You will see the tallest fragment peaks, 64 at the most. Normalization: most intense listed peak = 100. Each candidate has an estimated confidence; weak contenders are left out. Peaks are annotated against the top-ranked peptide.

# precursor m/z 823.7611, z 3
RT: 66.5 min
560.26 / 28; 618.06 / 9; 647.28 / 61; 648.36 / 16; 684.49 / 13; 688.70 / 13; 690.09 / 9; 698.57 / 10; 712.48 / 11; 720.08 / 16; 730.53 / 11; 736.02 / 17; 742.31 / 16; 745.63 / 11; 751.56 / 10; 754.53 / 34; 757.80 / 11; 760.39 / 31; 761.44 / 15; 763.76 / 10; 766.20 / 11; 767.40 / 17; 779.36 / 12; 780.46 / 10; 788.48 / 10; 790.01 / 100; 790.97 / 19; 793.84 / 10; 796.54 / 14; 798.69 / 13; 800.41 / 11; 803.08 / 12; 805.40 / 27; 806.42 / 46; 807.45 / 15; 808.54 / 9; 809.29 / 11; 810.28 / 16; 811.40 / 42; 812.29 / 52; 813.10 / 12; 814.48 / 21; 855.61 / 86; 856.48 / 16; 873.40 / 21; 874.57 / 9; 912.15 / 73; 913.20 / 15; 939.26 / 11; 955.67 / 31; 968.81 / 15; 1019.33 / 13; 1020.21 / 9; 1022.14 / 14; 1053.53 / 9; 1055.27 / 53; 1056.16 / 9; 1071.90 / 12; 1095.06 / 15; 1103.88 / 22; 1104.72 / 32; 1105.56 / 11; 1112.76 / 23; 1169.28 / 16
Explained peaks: 560.26 -> y5, 647.28 -> y6, 760.39 -> y7, 873.40 -> y8, 811.40 -> b8, 684.49 -> b13 2+, 720.08 -> b14 2+, 855.61 -> b17 2+, 912.15 -> b18 2+, 955.67 -> b19 2+, 1055.27 -> b21 2+, 1112.76 -> b22 2+, 754.53 -> b15-H2O 2+, 790.01 -> b16-H2O 2+, 648.36 -> y6 13C, 761.44 -> y7 13C, 874.57 -> y8 13C
ID: [Formyl]-SPASIEVVKPMEAASAILSQADAR 0.50 / SPAS[Formyl]IEVVKPMEAASAILSQADAR 0.15 / S[Formyl]PASIEVVKPMEAASAILSQADAR 0.15 / another sequence or form 0.20
Same sequence; the site is what is uncertain.
Measured neutral mass: 2468.261 Da

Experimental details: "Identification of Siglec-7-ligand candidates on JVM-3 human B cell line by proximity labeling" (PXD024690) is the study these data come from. Source species: Homo sapiens. Recorded for this sample: strain: JVM-3; material: cells; treatment: Siglec-7(R124A)-Fc binding-deficient control bait; extract: streptavidin pull-down of proximity-biotinylated proteins. Proteins were subjected to digestion with trypsin. Instrument and fragmentation method: LTQ Orbitrap Elite, CID. Fragment masses are of low resolution, good to about 0.5 m/z.